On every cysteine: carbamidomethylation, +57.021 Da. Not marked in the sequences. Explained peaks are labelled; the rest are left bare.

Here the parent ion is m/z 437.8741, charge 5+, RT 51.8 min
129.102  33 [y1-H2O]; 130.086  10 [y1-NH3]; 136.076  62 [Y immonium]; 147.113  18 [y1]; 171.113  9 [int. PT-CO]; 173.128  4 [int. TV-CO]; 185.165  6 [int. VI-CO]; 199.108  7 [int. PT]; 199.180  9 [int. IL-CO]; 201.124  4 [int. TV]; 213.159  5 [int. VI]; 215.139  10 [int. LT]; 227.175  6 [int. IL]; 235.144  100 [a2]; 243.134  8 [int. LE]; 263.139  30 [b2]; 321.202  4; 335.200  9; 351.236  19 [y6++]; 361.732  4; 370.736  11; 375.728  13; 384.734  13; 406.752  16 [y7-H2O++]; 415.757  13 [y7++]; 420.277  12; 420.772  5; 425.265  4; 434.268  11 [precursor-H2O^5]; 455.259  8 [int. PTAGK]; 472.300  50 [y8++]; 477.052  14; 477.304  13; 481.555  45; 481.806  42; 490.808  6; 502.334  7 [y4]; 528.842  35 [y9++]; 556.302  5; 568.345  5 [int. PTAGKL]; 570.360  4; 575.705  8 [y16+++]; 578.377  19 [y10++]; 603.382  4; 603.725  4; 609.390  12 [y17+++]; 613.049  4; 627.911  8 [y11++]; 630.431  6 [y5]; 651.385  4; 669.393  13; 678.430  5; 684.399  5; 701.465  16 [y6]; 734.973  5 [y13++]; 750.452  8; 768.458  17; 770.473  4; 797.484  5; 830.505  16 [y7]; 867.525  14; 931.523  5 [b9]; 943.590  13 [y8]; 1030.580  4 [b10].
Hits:
- YVPTAGKLTVVILEAKNLKK (confidence 99%)
PTMs: none; Molecular formula: C102H177N25O27; Precursor error: +4.4 ppm; Matched intensity: 67%; Bond coverage: 13 of 19; Organism: Homo sapiens; Measured neutral mass: 2184.334 Da

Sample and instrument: Sample organism: Homo sapiens. The sample was digested using trypsin. The method of fragmentation was HCD.